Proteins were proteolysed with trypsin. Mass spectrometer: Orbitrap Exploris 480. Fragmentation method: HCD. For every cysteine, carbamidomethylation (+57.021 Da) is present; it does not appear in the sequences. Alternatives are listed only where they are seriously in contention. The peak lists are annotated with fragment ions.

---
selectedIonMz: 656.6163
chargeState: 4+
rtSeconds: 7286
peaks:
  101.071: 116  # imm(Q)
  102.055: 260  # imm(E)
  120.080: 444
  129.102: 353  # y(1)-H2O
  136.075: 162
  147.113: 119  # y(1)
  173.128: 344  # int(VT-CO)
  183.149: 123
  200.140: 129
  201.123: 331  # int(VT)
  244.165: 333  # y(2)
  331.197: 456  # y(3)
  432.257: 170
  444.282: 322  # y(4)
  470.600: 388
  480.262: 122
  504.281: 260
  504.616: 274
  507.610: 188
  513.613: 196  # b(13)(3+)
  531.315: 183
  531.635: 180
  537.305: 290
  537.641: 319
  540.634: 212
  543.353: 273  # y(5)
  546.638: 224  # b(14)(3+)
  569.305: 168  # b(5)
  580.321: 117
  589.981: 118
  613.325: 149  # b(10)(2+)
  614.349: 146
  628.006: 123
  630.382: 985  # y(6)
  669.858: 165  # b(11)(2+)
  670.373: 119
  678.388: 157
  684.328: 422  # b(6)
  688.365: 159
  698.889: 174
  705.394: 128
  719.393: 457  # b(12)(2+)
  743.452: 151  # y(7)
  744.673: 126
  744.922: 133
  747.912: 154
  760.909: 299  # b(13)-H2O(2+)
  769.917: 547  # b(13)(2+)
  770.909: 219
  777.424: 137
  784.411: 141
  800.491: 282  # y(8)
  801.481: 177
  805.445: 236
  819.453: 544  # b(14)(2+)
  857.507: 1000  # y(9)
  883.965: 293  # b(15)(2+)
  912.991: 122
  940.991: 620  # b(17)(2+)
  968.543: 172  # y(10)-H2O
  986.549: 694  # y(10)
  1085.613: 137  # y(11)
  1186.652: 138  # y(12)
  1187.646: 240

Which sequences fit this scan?
LRSPDDERKQIVTVEGGLSVISPK - confident, 99%

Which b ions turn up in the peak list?
b5, b6, b10, b11, b12, b13, b14, b15 and b17.

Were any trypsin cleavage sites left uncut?
3 missed, following R2, R8 and K9.

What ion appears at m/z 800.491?
The peak at m/z 800.491 is y(8): the last 8 residues (GLSVISPK), charge 1+.